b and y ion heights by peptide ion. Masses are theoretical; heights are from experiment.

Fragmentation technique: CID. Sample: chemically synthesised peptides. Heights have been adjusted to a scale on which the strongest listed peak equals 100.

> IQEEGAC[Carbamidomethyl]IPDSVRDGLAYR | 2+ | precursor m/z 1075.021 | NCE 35
1974.923 8 = b18
1811.859 3 = b17
1740.822 2 = b16
1570.717 86 = b14
1455.690 7 = b13
1248.633 6 = y11
1200.520 4 = b11
1113.488 8 = b10
1036.553 77 = y9
1018.479 31 = y18++
954.449 9 = y17++
949.521 2 = y8
901.408 11 = b8
889.928 35 = y16++
850.453 2 = y7
825.407 67 = y15++
814.373 1 = b15++
796.896 7 = y14++
788.324 6 = b7
761.378 4 = y13++
694.352 9 = y6
681.362 5 = y12++
628.294 3 = b6
624.820 3 = y11++
579.325 100 = y5
522.303 3 = y4
518.780 15 = y9++
409.219 3 = y3
371.193 1 = b3
338.182 2 = y2

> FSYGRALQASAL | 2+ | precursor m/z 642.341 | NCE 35
1152.580 3 = b11
1081.542 11 = b10
1049.574 2 = y10
994.510 19 = b9
923.473 25 = b8
886.510 4 = y9
829.489 3 = y8
795.415 18 = b7
682.331 4 = b6
673.388 1 = y7
602.351 3 = y6
576.793 100 = b11++
568.807 43 = y11++
541.275 25 = b10++
525.291 10 = y10++
497.759 8 = b9++
489.267 11 = y5
462.240 3 = b8++
415.248 2 = y8++
398.171 1 = b3
361.208 6 = y4
341.669 2 = b6++
290.171 4 = y3
203.139 3 = y2

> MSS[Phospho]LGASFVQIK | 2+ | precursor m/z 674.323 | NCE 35
1216.597 3 = y11
1201.532 6 = b11
1129.565 8 = y10
1088.448 4 = b10
962.567 13 = y9
960.390 1 = b9
849.483 100 = y8
792.461 36 = y7
721.424 63 = y6
714.253 2 = b7
634.392 30 = y5
627.221 1 = b6
608.802 6 = y11++
565.286 4 = y10++
556.184 6 = b5
499.162 1 = b4
487.324 28 = y4
425.245 2 = y8++
388.255 21 = y3
386.078 5 = b3
260.197 7 = y2
219.080 5 = b2

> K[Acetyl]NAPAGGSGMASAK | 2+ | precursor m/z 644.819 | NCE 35
1142.526 1 = b13
1118.526 2 = y13
1071.489 2 = b12
1004.483 23 = y12
984.457 3 = b11
933.446 100 = y11
913.420 2 = b10
836.393 4 = y10
765.356 16 = y9
725.358 2 = b8
708.334 7 = y8
651.313 2 = y7
581.304 4 = b6
571.767 2 = b13++
564.281 9 = y6
559.767 2 = y13++
524.283 7 = b5
507.260 4 = y5
502.745 10 = y12++
492.732 1 = b11++
467.227 3 = y11++
453.246 1 = b4
376.219 4 = y4
356.193 45 = b3
305.182 4 = y3
285.156 20 = b2